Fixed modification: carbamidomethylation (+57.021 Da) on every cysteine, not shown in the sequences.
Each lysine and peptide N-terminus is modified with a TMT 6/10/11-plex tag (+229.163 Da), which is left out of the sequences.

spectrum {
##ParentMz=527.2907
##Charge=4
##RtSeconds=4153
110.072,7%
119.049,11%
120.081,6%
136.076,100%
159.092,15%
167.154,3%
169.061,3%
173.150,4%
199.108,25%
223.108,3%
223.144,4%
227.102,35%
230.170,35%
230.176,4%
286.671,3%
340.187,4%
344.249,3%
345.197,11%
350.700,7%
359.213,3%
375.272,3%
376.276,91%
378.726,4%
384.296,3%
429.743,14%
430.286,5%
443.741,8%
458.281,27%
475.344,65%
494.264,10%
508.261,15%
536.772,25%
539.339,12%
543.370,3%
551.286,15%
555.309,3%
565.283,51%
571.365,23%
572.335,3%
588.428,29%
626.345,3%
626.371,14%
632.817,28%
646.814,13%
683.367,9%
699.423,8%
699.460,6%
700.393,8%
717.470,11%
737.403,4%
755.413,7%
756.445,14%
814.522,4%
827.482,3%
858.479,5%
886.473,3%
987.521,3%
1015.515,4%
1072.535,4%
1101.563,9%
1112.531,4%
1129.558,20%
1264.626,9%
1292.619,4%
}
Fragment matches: 136.08 Imm-Y, 159.09 Imm-W, 199.11 int. PE-CO, 227.10 int. PE, 230.17 intact tag, 286.67 b3++, 340.19 int. PEI, 350.70 b5++, 376.28 y1, 443.74 b6++, 475.34 y2, 508.26 b7++, 536.77 b8++, 555.31 b3-NH3, 565.28 b9++, 572.34 b3, 588.43 y3, 626.35 b4-NH3, 646.81 b10++, 683.37 b5-NH3, 699.46 y4-H2O, 700.39 b5, 717.47 y4, 814.52 y5, 858.48 a6, 886.47 b6, 987.52 a7, 1015.52 b7, 1072.54 b8, 1101.56 a9, 1112.53 b9-NH3, 1129.56 b9, 1264.63 a10, 1292.62 b10
Candidates, best first:
- RGEAGWEGGYPEIVK: secure, 99%
Mods: only the fixed ones | Monoisotopic mass: 2105.1311 Da | Precursor error: +1.2 ppm | Share of listed intensity explained: 71% | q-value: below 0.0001 | From protein: RNA cytosine C(5)-methyltransferase NSUN2 (NSUN2, Q08J23) | Protein positions: 29-43 | Stretches of unproven order: R1-E3, A4-G5

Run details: The sample material stems from Homo sapiens. Conditions of this sample: run type: fraction series; material: cells; fraction: 3. Protease: trypsin. Spectra were acquired by HCD fragmentation; the instrument was Q Exactive HF.